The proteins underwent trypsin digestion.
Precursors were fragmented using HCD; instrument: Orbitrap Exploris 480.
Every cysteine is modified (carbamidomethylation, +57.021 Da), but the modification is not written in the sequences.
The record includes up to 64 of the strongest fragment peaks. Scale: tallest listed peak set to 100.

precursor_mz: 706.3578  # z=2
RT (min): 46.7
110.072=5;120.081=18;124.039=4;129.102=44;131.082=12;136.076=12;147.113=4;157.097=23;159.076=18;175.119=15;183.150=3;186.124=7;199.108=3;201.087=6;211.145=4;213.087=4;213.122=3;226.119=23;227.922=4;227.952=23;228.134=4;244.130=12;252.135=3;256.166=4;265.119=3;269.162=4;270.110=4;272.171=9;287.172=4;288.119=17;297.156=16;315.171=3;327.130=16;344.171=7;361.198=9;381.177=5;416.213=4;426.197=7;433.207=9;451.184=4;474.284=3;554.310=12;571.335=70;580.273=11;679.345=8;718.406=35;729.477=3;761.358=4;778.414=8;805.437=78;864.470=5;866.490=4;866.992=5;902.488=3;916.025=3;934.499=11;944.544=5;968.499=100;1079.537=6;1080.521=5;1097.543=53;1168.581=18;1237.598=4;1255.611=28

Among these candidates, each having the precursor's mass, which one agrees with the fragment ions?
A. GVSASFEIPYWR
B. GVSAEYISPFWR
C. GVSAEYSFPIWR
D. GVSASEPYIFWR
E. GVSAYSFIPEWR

Which one? C, GVSAEYSFPIWR. Number of matched b and y ions: 9 for A, 11 for B, 13 for C, 9 for D and 9 for E.

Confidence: 0.99
Peaks accounted for: y7+ 968.50; y6+ 805.44; y4+ 571.34; y8+ 1097.54; a2+ 129.10; y5+ 718.41; y10+ 1255.61; b3-H2O+ 226.12; b2+ 157.10; y9+ 1168.58; imm F 120.08; internal-SA 159.08; internal-SAE 288.12; b4-H2O+ 297.16; y1+ 175.12; y4-NH3+ 554.31; b3+ 244.13; imm Y 136.08; internal-SA-CO 131.08; y2+ 361.20; y2-NH3+ 344.17; b5-H2O+ 426.20; y8-H2O+ 1079.54; internal-AE 201.09; y8-NH3+ 1080.52; b11+ 1237.60; internal-SAEY 451.18; internal-SAE-H2O 270.11; internal-PI 211.15; y3+ 474.28; internal-PI-CO 183.15
Likely interfering peptide: GM(ox)SLNLEPDNVGVVVFGNDK, 3+, precursor 707.35. Ions: y1+ 147.11; y4+ 433.21; y5+ 580.27; y6+ 679.35; y7+ 778.41; y9+ 934.50